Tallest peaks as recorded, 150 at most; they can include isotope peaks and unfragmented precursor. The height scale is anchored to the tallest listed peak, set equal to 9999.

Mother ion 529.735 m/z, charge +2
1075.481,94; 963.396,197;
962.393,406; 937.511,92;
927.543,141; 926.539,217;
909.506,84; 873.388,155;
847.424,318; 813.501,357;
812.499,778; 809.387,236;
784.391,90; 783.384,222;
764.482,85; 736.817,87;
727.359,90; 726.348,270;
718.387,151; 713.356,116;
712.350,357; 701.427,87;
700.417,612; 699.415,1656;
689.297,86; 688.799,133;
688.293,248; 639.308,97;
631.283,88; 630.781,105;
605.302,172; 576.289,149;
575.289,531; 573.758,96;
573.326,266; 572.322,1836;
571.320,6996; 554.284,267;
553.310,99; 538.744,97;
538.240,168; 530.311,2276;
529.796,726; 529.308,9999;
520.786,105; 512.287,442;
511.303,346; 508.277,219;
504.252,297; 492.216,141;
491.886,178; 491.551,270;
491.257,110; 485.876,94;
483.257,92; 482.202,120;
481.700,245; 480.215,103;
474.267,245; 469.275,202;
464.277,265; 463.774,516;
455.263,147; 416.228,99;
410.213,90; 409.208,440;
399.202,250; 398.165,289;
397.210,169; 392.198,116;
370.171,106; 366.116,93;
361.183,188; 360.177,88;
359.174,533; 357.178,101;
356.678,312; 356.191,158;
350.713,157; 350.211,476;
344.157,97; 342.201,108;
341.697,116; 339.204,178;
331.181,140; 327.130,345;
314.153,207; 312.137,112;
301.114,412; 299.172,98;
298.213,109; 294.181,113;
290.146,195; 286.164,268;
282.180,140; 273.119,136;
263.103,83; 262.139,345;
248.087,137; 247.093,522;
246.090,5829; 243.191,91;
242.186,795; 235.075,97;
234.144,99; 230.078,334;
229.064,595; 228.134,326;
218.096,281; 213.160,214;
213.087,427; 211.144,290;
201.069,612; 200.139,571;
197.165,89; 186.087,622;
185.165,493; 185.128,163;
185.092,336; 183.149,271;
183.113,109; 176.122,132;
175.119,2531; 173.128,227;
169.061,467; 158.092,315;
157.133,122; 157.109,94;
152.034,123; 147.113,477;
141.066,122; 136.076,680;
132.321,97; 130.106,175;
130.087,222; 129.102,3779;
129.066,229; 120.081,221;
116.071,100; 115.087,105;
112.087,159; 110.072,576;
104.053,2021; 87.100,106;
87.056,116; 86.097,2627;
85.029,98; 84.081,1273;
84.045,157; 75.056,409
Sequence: GQM(ox)SMVFDK (80%); GQMSM(ox)VFDK (10%)
Localization is not certain.
Neutral mass: 1057.455 Da
Assignments (first sequence):
  84.045 immonium Q-17
  84.081 immonium K-17
  104.053 immonium M
  120.081 immonium F
  129.102 y1-18
  130.087 y1-17
  130.106 y1-18 iso1
  147.113 y1
  158.092 a2
  169.061 b2-17
  186.087 b2
  262.139 y2
  409.208 y3
  410.213 y3 iso1
  492.216 y8-18^2
  508.277 y4
  726.348 y6
  809.387 y7-64
  873.388 y7
Likely co-fragmented peptide: MNIKPLADR/2 at m/z 529.29, with y1 175.119, b2 246.090, y2 290.146, b3 359.174, y3 361.183, y4 474.267, y5 571.320, y6 699.415, y7 812.499, y8 926.539

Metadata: Organism(s): Segatella baroniae B14. Sample details: strain: B14; material: cells; medium: M2-B. The peptides come from proteins digested with trypsin. Fragmentation: HCD; instrument: Q Exactive HF.